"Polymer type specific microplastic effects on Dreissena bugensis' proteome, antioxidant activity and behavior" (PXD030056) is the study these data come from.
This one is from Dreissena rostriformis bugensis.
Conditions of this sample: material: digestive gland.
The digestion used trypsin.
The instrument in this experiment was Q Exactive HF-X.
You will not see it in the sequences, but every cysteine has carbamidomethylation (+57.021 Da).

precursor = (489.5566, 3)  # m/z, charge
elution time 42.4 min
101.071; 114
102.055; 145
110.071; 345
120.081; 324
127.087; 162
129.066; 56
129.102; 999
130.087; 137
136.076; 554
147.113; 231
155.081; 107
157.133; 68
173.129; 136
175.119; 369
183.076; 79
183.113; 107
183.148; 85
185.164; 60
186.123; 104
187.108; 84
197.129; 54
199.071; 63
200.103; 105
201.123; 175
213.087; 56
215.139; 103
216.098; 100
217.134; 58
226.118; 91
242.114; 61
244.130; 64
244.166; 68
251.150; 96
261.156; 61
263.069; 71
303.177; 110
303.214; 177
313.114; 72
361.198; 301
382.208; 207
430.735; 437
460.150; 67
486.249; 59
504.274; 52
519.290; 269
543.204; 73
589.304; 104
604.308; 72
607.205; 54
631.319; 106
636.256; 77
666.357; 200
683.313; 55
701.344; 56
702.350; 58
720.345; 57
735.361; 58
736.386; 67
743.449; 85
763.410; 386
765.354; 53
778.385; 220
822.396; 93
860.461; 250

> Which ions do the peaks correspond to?
102.055 [imm. E], 120.081 [imm. F], 175.119 [y1], 199.071 [b2-64], 263.069 [b2], 303.214 [y2], 313.114 [b3-64], 382.208 [y6(2+)], 430.735 [y7(2+)], 460.150 [b4-18], 486.249 [y8-18(2+)], 519.290 [y4], 543.204 [b5-64], 607.205 [b5], 666.357 [y5], 763.410 [y6], 860.461 [y7]

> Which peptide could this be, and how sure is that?
1. M[Oxidation]DNTEPPFSEKR | 99%